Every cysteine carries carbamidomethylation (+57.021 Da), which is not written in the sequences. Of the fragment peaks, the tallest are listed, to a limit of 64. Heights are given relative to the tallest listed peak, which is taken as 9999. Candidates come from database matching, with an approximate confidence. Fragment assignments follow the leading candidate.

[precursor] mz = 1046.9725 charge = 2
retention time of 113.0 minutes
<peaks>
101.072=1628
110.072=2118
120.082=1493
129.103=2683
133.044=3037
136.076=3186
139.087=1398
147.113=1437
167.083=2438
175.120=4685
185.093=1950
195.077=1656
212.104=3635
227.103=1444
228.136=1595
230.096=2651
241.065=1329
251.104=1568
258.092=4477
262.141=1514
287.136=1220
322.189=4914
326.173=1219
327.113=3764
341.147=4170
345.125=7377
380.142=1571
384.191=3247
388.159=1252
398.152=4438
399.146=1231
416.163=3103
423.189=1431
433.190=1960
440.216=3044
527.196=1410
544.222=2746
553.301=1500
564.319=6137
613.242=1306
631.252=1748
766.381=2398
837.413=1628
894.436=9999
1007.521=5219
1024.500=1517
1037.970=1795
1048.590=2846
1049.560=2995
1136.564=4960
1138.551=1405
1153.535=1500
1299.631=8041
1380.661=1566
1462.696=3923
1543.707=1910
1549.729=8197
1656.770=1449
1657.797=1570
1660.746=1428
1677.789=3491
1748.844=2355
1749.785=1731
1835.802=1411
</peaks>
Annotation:
- 175.120: y1
- 322.189: y2
- 564.319: y4
- 766.381: y6
- 837.413: y7
- 894.436: y8
- 1007.521: y9
- 1136.564: y10
- 1299.631: y11
- 1462.696: y12
- 1549.729: y13
- 1677.789: y14
- 1748.844: y15
- 258.092: b2
- 345.125: b3
- 416.163: b4
- 544.222: b5
- 631.252: b6
- 1660.746: y14-NH3
- 327.113: b3-H2O
- 398.152: b4-H2O
- 527.196: b5-NH3
- 613.242: b6-H2O
- 133.044: a1
- 230.096: a2
- 1037.970: precursor-H2O 2+
- 167.083: int. PS-H2O
- 185.093: int. PS
- 251.104: int. SY
- 287.136: int. SAQ
- 384.191: int. PSAQ
- 101.072: imm(Q)
- 120.082: imm(F)
- 136.076: imm(Y)
Peptide: CPSAQSYYELGASDLEFR [confident, 99%]
PTMs: only the fixed ones | Precursor error: +4.6 ppm | Bonds covered: 14 of 17 | Source protein: Elongation factor 3 (CEF3, P25997) | Residues: 637-654 | Organism: Candida albicans | Order not fixed by the main ion series: C1-P2, S13-D14, L15-E16

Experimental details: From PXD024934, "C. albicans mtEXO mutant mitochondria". Organism: Candida albicans. Sample details: material: isolated mitochondria; extract: FASP trypsin digest. For digestion, trypsin was used. Fragmentation by HCD; spectra measured on LTQ Orbitrap Elite.